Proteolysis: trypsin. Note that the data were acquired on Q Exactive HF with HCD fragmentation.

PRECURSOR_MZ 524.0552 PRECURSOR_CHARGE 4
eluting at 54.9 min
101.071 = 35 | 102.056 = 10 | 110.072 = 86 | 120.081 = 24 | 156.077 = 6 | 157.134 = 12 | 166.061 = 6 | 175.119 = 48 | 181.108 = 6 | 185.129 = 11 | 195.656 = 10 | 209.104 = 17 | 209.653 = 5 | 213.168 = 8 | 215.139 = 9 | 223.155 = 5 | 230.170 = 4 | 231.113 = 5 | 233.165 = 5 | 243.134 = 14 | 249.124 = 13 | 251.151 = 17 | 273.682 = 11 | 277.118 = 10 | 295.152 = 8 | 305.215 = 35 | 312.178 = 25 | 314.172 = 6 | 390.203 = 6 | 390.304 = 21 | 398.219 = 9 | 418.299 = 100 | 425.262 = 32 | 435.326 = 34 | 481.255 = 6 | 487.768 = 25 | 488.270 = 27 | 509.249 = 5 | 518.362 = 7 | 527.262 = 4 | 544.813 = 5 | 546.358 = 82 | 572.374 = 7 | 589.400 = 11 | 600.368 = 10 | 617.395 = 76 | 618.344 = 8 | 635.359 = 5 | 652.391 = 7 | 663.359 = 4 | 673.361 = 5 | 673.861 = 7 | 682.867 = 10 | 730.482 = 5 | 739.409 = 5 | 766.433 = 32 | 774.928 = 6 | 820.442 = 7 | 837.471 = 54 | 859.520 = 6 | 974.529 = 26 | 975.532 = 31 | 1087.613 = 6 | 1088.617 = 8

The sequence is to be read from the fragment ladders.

The neutral mass is 2092.192 Da for the 4+ precursor at m/z 524.0552.

y ladder from the C-terminus, baseline water + proton = 19.018:
y1 175.119: +156.101 = R
y2 312.178: +137.059 = H
y3 425.262: +113.084 = L/I
y5 652.391: +227.129 = a gap, perhaps A + R, or L/I + N, or Q + V
y6 766.433: +114.042 = N
y7 837.471: +71.038 = A
y8 974.529: +137.058 = H
y9 1087.613: +113.084 = L/I
Delta mass, final y ion to intact peptide (MH+): 1005.59 = an open gap

The b ladder begins at 1.007 (a proton) and is read from the N-terminus:
b1 418.299: +417.292 = L/I with the terminal +304.21
b2 546.358: +128.059 = Q
b3 617.395: +71.037 = A
b4 730.482: +113.087 = L/I
b5 859.520: +129.038 = E

Between the cleavages of b 859.520 and y 1087.613, by the precursor mass: 147.07 = F

Putting the steps together: (tmtpro)-LQALEFLHAN{227.129}LHR. This is not a full sequence. L is written for L/I.

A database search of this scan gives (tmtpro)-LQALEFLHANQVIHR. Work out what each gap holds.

QV weighs 227.127, for the gap of 227.129.
Whole peptide: calculated 2092.187 Da, measured 2092.192.

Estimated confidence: 99%
Identified fragments: 418.299 -> b1 | 110.072 -> immonium H | 546.358 -> b2 | 617.395 -> b3 | 837.471 -> y7 | 175.119 -> y1 | 305.215 -> intact tag | 101.071 -> immonium Q | 425.262 -> y3 | 766.433 -> y6 | 975.532 -> y8 13C | 488.270 -> y8++ 13C | 974.529 -> y8 | 487.768 -> y8++ | 312.178 -> y2 | 120.081 -> immonium F | 390.304 -> a1 | 209.104 -> internal HA | 251.151 -> internal LH | 243.134 -> internal LE | 249.124 -> internal EF-CO | 157.134 -> internal AL-CO | 185.129 -> internal AL | 589.400 -> a3 | 102.056 -> immonium E | 277.118 -> internal EF | 600.368 -> b3-NH3 | 215.139 -> internal LE-CO | 398.219 -> internal FLH | 1088.617 -> y9 13C | 295.152 -> y2-NH3 | 673.861 -> y11-H2O++ 13C | 820.442 -> y7-NH3 | 518.362 -> a2 | 652.391 -> y5 | 390.203 -> internal LEF | 181.108 -> internal HA-CO | 314.172 -> internal ALE | 1087.613 -> y9 | 859.520 -> b5 | 730.482 -> b4 | 223.155 -> internal LH-CO | 635.359 -> y5-NH3 | 673.361 -> y11-H2O++ | 527.262 -> internal EFLH